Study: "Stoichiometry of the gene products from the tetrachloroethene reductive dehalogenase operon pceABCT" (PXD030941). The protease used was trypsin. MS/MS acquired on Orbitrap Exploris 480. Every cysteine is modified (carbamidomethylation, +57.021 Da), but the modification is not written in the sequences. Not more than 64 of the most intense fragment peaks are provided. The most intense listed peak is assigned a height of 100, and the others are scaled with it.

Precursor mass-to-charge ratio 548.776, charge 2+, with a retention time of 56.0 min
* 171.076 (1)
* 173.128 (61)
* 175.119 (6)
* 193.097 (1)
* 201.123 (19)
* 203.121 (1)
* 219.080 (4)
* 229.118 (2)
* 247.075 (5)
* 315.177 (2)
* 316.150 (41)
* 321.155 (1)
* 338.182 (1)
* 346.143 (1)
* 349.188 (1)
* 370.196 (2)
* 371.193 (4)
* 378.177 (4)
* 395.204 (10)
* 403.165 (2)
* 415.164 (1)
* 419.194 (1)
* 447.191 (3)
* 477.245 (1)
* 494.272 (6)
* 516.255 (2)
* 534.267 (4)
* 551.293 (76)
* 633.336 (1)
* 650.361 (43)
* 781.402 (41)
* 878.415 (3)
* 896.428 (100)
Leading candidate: SLDMVGVGYR (confidence 0.99)
Calculated monoisotopic mass: 1095.5383 Da; Intensity explained: 97%; Backbone bonds with an ion: 8 of 9; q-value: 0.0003
Peak assignments: 173.128 is a2; 175.119 is y1; 201.123 is b2; 219.080 is int(DM-CO); 229.118 is int(LD); 247.075 is int(DM); 316.150 is b3; 321.155 is y2-NH3; 338.182 is y2; 346.143 is int(DMV); 378.177 is y3-NH3; 395.204 is y3; 403.165 is int(DMVG); 419.194 is a4; 447.191 is b4; 477.245 is y4-NH3; 494.272 is y4; 534.267 is y5-NH3; 551.293 is y5; 633.336 is y6-NH3; 650.361 is y6; 781.402 is y7; 878.415 is y8-H2O; 896.428 is y8